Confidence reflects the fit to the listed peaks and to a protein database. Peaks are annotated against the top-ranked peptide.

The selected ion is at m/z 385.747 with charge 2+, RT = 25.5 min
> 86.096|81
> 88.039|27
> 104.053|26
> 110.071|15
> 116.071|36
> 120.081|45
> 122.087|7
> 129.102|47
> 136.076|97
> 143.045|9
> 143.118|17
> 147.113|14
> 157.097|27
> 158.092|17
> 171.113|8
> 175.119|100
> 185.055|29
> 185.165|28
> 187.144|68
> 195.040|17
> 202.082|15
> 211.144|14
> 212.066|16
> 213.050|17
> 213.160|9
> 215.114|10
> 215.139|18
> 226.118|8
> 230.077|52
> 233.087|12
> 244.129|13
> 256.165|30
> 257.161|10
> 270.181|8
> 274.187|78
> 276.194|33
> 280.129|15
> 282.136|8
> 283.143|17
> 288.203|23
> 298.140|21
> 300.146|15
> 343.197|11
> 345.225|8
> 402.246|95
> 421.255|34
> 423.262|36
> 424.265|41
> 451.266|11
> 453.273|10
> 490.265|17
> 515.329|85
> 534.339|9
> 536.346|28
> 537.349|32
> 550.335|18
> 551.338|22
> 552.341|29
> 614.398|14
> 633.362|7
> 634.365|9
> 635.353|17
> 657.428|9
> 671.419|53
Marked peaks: 175.119 = y1 +R, 402.246 = y4 +LGG, 515.329 = y5 +I, 614.398 = y6 +V, 671.419 = y7 +G, 157.097 = b2 +VG, 256.165 = b3 +V, 158.092 = y1-NH3, 215.114 = y2-NH3, 129.102 = a2, 270.181 = int GVI, 86.096 = imm L/I
Proposed peptide: VGVILGGR (0.98)
Modifications: none | Explained intensity: 32% | Cleavages seen: 5 of 7 | Neutral mass: 769.479 Da

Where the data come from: The protease used was trypsin. The fragmentation method was HCD, and the measurements were made on Orbitrap Fusion.